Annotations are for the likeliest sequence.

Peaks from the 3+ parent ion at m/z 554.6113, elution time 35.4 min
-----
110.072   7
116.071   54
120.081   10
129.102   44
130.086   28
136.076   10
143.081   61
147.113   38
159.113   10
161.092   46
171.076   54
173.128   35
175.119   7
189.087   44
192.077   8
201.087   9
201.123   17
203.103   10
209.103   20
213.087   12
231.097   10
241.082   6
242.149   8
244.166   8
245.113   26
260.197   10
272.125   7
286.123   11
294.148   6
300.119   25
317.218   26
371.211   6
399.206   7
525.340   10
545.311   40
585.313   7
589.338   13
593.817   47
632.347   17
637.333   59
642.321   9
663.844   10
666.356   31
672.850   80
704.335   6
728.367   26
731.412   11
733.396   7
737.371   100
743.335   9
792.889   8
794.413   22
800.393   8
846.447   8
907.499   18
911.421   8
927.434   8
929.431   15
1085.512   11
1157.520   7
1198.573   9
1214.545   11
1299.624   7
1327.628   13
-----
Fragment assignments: 147.113 [y1 +K] | 260.197 [y2 +L] | 317.218 [y3 +G] | 159.113 [y3^2+] | 545.311 [y5 +PM] | 632.347 [y6 +S] | 731.412 [y7 +V] | 593.817 [y11^2+] | 637.333 [y12^2+ +S] | 672.850 [y13^2+ +A] | 737.371 [y14^2+ +E] | 189.087 [b2 +ST] | 129.102 [y1-H2O] | 130.086 [y1-NH3] | 663.844 [y13-H2O^2+] | 728.367 [y14-H2O^2+] | 171.076 [b2-H2O] | 300.119 [b3-H2O] | 161.092 [a2] | 201.087 [EA internal] | 203.103 [TE-CO internal] | 213.087 [TE-H2O internal] | 231.097 [TE internal] | 272.125 [SPS internal] | 286.123 [PMG internal] | 399.206 [PMGL internal] | 642.321 [PSRDVS internal]
Top candidate: STEASPSRDVSPMGLK
P(correct): 0.99
Mods: none; Theoretical neutral mass: 1660.8090 Da; Mass error: +1.8 ppm; Explained intensity: 60%

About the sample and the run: The material is from Homo sapiens. Protease used: trypsin. Fragmented by HCD.